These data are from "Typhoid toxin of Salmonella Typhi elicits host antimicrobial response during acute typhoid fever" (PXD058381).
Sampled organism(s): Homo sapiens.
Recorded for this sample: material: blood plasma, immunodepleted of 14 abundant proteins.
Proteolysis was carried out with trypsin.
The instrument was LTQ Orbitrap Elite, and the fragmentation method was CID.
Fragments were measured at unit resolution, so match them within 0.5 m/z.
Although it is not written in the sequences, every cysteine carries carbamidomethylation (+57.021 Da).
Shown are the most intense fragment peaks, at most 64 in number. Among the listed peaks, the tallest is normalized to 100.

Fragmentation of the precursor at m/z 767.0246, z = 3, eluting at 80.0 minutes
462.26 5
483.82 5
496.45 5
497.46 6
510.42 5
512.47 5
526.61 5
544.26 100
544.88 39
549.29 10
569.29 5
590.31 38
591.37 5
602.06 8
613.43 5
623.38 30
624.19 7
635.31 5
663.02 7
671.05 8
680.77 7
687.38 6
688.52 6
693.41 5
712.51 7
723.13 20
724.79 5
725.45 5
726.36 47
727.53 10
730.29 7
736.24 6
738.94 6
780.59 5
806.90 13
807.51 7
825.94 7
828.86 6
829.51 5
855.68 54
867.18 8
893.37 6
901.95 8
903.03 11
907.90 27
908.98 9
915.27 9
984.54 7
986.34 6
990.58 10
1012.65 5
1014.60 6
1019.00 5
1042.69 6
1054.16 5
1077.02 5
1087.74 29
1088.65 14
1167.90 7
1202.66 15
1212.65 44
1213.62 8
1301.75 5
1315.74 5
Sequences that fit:
- CADDQPPSILDPPDQVQFEK	0.90
Chemical formula: C99H151N25O36S | Error: +2.0 ppm | Explained intensity: 47% | Bond coverage: 8 of 19 | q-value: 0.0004 | Taxon: Homo sapiens | Observed mass: 2298.052 Da | Order taken from the database: C1-D4, P7-I9, P13-F18, E19-K20
Annotation:
mz,ion
462.26,b_4
544.26,y_9^2
549.29,b_10^2
590.31,b_5
591.37,b_5 iso1
602.06,y_10^2
687.38,b_6
806.90,y_14^2
855.68,y_15^2
984.54,b_9
990.58,y_8
1012.65,b_18^2
1087.74,y_9
1088.65,y_9 iso1
1202.66,y_10
1212.65,b_11
1213.62,b_11 iso1
1315.74,y_11